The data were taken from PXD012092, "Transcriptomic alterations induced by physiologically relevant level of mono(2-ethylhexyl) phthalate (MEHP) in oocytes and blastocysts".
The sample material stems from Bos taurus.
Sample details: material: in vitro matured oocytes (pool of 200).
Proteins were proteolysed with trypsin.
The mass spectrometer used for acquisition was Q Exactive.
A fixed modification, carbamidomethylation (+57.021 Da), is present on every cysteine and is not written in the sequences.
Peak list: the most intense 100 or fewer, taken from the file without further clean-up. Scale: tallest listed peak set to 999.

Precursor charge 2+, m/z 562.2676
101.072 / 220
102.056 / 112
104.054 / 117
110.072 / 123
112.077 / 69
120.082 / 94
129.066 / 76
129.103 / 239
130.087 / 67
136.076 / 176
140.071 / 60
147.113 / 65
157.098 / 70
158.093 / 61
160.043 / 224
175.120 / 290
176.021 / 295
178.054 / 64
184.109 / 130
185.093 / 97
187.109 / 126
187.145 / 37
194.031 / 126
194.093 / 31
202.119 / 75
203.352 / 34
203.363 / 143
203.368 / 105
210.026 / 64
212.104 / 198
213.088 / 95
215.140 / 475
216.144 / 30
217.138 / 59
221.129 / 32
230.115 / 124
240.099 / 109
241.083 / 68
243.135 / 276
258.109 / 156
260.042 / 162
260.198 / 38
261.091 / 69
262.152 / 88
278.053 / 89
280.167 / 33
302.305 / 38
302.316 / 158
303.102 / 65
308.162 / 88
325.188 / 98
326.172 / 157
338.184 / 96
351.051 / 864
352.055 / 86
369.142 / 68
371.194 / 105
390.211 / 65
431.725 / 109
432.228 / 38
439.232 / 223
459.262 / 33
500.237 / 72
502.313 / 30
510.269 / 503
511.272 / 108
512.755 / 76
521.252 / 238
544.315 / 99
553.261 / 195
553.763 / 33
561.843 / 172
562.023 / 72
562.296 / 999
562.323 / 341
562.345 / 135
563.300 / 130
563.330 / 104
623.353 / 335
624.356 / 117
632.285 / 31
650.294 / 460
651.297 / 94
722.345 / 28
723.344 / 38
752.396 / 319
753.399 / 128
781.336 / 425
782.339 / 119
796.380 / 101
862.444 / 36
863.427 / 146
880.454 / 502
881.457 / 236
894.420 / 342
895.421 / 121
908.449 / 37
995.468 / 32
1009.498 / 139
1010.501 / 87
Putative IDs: {"QTLMEMQSR": "99%"}
Mods: none; Chemical formula: C44H78N14O16S2; Theoretical neutral mass: 1122.5162 Da; Error: +4.0 ppm; Matched intensity: 25%; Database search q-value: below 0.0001; From protein: Optineurin (OPTN, Q3ZC32); Residues: 507-515; Species: Bos taurus; Measured neutral mass: 1122.521 Da; Residues the ladder does not order: none
Fragment matches:
- a1, 101.072
- immonium E, 102.056
- immonium M, 104.054
- y1-NH3, 158.093
- y1, 175.120
- a2, 202.119
- b2-H2O, 212.104
- b2-NH3, 213.088
- b2, 230.115
- y2, 262.152
- b3-H2O, 325.188
- b3-NH3, 326.172
- y3, 390.211
- y4, 521.252
- p-H2O 2+, 553.261
- p-H2O 2+ isotope, 553.763
- y5-H2O, 632.285
- y5, 650.294
- y5 isotope, 651.297
- y6, 781.336
- y6 isotope, 782.339
- y7, 894.420
- y7 isotope, 895.421
- y8, 995.468